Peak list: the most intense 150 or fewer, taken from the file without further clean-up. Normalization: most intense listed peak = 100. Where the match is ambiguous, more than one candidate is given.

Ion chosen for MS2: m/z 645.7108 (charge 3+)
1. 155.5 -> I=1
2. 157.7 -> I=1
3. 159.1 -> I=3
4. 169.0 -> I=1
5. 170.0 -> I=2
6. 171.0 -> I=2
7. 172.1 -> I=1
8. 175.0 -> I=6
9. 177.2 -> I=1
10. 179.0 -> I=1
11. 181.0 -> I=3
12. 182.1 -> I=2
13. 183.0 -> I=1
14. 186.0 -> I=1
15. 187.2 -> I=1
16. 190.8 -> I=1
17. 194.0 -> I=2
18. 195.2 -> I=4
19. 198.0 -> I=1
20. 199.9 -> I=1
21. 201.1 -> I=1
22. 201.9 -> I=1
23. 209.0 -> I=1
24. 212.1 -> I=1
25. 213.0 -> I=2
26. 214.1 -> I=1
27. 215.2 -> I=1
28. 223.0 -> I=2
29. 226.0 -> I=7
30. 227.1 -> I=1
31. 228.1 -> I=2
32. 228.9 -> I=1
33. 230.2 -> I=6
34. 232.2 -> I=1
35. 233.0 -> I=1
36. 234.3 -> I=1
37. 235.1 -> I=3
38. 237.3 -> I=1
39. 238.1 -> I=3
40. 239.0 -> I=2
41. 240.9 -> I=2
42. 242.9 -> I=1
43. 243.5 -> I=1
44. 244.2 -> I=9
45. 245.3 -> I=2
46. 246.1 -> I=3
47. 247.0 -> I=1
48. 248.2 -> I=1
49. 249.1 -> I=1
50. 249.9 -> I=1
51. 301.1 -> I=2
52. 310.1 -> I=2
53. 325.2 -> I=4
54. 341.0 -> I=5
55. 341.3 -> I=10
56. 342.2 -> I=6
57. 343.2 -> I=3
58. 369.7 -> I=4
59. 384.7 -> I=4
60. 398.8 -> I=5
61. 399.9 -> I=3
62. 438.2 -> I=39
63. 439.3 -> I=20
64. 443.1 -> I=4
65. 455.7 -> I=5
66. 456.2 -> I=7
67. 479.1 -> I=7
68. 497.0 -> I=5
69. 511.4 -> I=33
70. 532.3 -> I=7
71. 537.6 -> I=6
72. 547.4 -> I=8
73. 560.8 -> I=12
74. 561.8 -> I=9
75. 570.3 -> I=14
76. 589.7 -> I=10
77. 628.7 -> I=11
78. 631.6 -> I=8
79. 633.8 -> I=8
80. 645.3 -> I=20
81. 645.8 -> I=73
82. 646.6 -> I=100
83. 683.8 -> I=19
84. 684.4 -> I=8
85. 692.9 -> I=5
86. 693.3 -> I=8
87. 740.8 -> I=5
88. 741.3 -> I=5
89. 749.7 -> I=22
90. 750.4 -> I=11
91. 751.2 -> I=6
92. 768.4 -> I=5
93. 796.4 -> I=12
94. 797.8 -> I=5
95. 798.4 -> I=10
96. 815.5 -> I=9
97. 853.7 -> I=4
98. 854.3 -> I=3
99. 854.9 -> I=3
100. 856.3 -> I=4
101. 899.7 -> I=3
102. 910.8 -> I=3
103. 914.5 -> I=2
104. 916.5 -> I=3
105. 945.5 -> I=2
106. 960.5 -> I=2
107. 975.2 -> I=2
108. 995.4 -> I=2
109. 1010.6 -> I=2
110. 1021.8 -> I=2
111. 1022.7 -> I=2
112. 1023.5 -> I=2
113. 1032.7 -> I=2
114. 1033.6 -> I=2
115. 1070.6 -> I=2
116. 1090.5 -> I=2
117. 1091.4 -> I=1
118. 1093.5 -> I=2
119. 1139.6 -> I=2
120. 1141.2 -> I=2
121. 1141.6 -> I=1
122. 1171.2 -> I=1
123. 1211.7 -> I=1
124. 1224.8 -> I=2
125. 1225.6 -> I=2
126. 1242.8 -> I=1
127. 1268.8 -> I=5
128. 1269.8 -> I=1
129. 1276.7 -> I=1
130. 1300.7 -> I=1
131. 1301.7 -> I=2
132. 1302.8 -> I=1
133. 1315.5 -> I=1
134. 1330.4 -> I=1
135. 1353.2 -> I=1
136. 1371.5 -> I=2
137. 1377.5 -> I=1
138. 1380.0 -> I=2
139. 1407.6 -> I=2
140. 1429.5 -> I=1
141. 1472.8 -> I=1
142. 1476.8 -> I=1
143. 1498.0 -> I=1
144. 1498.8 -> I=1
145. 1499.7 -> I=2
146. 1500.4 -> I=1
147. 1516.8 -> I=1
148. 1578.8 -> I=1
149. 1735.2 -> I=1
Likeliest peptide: TKGRPK(+57.02)APQVYTIPPPK
Match probability: 0.70
Observed mass: 1934.111 Da
Explained peaks:
230.2: b2
244.2: y2
341.3: y3
398.8: b7^2
438.2: y4
443.1: b4
511.4: b9^2
560.8: b10^2
570.3: y10^2
633.8: b11-H2O^2 or b11-NH3^2
683.8: b12-H2O^2
693.3: b12^2
749.7: b13^2
768.4: a7
796.4: b7
797.8: b14^2
815.5: y7
853.7: y15^2
914.5: y8
1021.8: b9
1139.6: y10

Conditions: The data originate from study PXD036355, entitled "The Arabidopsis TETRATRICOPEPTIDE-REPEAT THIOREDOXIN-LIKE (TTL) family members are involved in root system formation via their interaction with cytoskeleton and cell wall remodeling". Organism of origin: Arabidopsis thaliana. The study examines how TTL3 and related TTL family members in Arabidopsis control lateral root formation, brassinosteroid response and cell wall properties. For proteomics, TTL3-GFP complexes were immunoprecipitated from seedlings and compared with free GFP controls to identify interacting proteins. Cleaved with trypsin. For these measurements the instrument was Orbitrap Fusion. Expect fragment mass errors of up to 0.5 m/z.